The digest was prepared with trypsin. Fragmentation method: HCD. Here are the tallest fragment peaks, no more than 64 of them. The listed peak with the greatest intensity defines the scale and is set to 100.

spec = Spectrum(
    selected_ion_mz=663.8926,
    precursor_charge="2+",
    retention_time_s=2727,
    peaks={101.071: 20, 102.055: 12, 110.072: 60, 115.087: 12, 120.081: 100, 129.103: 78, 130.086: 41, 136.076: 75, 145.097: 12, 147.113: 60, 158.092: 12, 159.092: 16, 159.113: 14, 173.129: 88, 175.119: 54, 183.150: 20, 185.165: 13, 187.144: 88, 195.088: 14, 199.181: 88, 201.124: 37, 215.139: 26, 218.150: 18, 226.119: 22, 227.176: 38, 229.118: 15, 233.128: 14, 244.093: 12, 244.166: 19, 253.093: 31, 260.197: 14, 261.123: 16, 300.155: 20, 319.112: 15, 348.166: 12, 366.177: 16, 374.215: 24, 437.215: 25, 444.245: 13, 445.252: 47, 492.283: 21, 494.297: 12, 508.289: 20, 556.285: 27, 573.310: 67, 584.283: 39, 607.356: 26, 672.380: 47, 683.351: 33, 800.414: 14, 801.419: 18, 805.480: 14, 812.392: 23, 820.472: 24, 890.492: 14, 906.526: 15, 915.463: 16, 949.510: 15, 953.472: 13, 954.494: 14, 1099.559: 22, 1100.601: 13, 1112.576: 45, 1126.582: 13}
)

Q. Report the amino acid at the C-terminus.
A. K, that is, lysine.

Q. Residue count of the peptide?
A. 12 residues long.

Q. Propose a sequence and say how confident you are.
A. LLGHTLVVEFAK
Posterior probability: 99%

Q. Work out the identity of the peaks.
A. imm(E) (102.06), imm(H) (110.07), imm(F) (120.08), y1-H2O (129.10), y1-NH3 (130.09), y1 (147.11), a2 (199.18), y2-NH3 (201.12), y2 (218.15), b2 (227.18), y8-NH3^2 (445.25), y11^2 (607.36), y7 (805.48), y8 (906.53), y10 (1100.60)
Probably mixed in: HDIAFVEFDNEVQAGAAR (3+), giving y1 (175.12), b2 (253.09), b3 (366.18), y4 (374.22), b4 (437.22), y6 (573.31), b5 (584.28), y7 (672.38), b6 (683.35), y8 (801.42), b7 (812.39), y9 (915.46)